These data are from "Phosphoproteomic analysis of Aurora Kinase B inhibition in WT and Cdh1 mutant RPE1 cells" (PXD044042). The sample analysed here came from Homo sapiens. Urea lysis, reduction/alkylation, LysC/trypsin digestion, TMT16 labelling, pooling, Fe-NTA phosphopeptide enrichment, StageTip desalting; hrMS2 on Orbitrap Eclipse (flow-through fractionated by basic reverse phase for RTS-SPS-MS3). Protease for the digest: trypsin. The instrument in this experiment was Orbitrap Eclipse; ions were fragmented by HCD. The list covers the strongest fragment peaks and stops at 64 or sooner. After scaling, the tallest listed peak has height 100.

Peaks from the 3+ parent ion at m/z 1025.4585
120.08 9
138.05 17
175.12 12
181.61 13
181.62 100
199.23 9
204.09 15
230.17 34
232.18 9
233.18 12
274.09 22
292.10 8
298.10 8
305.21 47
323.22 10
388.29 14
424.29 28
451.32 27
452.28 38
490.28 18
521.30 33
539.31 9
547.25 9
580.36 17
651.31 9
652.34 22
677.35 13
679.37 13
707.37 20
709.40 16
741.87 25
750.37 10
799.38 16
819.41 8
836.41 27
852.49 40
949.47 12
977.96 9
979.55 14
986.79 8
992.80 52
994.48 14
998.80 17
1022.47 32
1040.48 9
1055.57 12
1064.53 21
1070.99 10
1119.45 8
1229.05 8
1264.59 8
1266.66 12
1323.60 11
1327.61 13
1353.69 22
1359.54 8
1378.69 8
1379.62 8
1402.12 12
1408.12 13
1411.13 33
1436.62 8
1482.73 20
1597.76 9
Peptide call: [+304.2071]-FS[+79.9663]GEEGEIEDDESGTENREEK[+304.2071] (0.99)
Modified residues: a TMTpro tag on the N-terminus, phosphorylation on S2 and a TMTpro tag on K21 | Chemical formula: C111[13C]14H195N28[15N]4O55P | Monoisotopic mass: 3073.3534 Da | Precursor error: +0.1 ppm | Matched intensity: 46% | Backbone bonds with an ion: 11 of 20 | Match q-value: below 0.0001 | Taxon: Homo sapiens
Fragment assignments: 120.08 imm. F; 305.21 tag ion; 424.29 a1; 451.32 y1; 452.28 b1; 490.28 y5²⁺; 521.30 b2-H3PO4; 580.36 y2; 677.35 y9²⁺; 707.37 b4-H3PO4; 709.40 y3; 741.87 y10²⁺; 799.38 y11²⁺; 836.41 b5-H3PO4; 977.96 y14²⁺; 979.55 y5; 992.80 parent-H3PO4³⁺; 1022.47 b7-H3PO4; 1070.99 y16²⁺; 1264.59 b9-H3PO4; 1266.66 y8; 1353.69 y9; 1379.62 b10-H3PO4; 1482.73 y10; 1597.76 y11